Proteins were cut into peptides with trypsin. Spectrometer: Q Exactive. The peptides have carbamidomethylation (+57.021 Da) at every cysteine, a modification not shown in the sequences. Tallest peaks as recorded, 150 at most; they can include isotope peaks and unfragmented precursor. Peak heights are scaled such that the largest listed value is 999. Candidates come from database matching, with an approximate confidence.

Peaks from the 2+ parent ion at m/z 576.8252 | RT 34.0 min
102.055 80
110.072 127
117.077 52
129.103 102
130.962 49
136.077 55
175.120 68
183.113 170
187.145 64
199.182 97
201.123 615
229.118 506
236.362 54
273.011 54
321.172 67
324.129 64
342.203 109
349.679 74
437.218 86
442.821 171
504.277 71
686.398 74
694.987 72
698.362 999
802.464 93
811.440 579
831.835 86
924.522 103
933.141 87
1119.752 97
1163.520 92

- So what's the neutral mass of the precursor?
  Multiplying (m/z − 1.00728) by 2 gives a neutral mass of 1151.636 Da.

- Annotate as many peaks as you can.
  {"175.12": "y1", "504.28": "y4", "321.17": "y5^2", "698.36": "y6", "349.68": "y6^2", "811.44": "y7", "924.52": "y8", "229.12": "b2", "342.20": "b3", "102.06": "a1", "201.12": "a2", "324.13": "internal-GHE", "110.07": "immonium H"}

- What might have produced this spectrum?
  {"EVLIGHEISR": 0.99}

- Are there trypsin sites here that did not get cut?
  None were missed.